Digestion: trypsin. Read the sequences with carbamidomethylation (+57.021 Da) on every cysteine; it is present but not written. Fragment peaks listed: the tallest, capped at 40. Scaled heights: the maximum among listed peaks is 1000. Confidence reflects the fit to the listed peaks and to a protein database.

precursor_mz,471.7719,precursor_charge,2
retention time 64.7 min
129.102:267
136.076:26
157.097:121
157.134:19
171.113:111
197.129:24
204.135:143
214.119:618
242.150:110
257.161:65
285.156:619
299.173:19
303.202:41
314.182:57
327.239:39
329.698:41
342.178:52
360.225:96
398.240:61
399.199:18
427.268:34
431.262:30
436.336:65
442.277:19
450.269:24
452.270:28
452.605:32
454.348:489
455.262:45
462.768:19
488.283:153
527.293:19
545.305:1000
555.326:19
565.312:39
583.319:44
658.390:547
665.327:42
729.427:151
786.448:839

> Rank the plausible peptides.
* (+43.01)-IGALGGAGVGK	probable

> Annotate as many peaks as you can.
y2 +GK 204.135
y3 +V 303.202
y4 +G 360.225
y5 +A 431.262
y6 +G 488.283
y7 +G 545.305
y8 +L 658.390
y8^2 329.698
y9 +A 729.427
y10 +G 786.448
b1 +(+43.01)-I 157.097
b2 +G 214.119
b3 +A 285.156
b4 +L 398.240
b5 +G 455.262
b7 +GA 583.319
b7-H2O 565.312
a1 129.102
a3 257.161
a5 427.268
a7 555.326
precursor-H2O^2 462.768
LG internal 171.113
GAL internal 242.150
GALG internal 299.173

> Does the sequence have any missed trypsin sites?
Missed cleavages: none.